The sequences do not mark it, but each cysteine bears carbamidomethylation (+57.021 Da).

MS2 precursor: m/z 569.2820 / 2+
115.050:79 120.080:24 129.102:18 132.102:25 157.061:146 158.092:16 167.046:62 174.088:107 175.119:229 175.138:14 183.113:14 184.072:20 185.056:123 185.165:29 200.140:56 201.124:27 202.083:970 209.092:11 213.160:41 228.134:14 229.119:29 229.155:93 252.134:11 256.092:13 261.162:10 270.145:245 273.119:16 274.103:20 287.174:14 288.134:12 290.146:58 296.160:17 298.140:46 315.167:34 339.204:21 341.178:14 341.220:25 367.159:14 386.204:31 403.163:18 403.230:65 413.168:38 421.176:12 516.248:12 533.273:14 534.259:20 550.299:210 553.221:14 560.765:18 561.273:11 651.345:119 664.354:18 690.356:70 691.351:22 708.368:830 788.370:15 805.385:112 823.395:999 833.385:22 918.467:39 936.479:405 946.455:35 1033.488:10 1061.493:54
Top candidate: SNIDGTFLDR 99%
Formula: C48H76N14O18; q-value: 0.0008; From protein: Apolipoprotein Bb, tandem duplicate 1 isoform X1 (apobb.1, A0A8M2B7H0); Residues: 3157-3166
Peaks accounted for:
175.119 → y1+
290.146 → y2+
403.230 → y3+
550.299 → y4+
651.345 → y5+
708.368 → y6+
823.395 → y7+
936.479 → y8+
202.083 → b2+
315.167 → b3+
158.092 → y1-NH3+
273.119 → y2-NH3+
386.204 → y3-NH3+
533.273 → y4-NH3+
690.356 → y6-H2O+
805.385 → y7-H2O+
918.467 → y8-H2O+
1033.488 → y9-NH3+
184.072 → b2-H2O+
185.056 → b2-NH3+
298.140 → b3-NH3+
413.168 → b4-NH3+
174.088 → a2+
287.174 → a3+
560.765 → p-NH3++
200.140 → internal NI-CO
201.124 → internal ID-CO
228.134 → internal NI
229.119 → internal ID
256.092 → internal DGT-H2O
261.162 → internal FL
274.103 → internal DGT
120.080 → imm. F

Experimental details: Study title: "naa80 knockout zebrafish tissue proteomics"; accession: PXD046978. The sample was obtained from Danio rerio. Sample conditions: material: gut; genotype: wild type. The proteins had been digested by trypsin. How were the spectra acquired? On Orbitrap Exploris 480, using HCD.